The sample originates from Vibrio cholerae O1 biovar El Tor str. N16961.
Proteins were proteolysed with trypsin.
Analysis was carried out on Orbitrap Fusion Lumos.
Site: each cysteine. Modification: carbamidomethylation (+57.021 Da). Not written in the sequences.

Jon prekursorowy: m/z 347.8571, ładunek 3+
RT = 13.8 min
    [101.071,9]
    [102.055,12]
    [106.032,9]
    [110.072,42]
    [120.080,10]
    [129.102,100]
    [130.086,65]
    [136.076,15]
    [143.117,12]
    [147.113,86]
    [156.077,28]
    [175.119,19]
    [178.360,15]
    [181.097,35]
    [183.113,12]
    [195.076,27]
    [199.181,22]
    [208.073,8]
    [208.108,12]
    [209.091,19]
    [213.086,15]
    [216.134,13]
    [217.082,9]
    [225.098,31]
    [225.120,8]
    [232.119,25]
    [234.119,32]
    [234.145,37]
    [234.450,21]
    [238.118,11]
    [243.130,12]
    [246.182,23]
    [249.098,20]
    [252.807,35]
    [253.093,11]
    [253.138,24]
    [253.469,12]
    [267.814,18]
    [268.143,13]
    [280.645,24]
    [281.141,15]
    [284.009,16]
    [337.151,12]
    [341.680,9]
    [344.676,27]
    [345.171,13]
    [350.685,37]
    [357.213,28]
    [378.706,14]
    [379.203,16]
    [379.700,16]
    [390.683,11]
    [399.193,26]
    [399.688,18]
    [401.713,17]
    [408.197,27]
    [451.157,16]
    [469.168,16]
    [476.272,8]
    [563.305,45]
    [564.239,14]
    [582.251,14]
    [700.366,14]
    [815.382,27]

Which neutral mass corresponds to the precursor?
1040.549 Da = 3 × (m/z − 1.00728).

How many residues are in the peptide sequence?
It contains 9 residues.

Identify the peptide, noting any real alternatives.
{"LLDHSELSK": 0.99}

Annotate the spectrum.
147.113 [y1]; 234.145 [y2]; 476.272 [y4]; 563.305 [y5]; 700.366 [y6]; 350.685 [y6^2]; 408.197 [y7^2]; 129.102 [y1-H2O]; 130.086 [y1-NH3]; 216.134 [y2-H2O]; 341.680 [y6-H2O^2]; 399.193 [y7-H2O^2]; 399.688 [y7-NH3^2]; 199.181 [a2]; 469.168 [int. DHSE]; 102.055 [immonium E]; 110.072 [immonium H]

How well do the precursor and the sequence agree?
Calculated m/z 347.8574 implies an error of -0.7 ppm.

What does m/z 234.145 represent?
It is y2 at m/z 234.145: the last 2 residues (SK), charge 1+.

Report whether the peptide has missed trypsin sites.
No site was missed.

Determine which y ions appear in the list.
y1, y2, y4, y5, y6 and y7.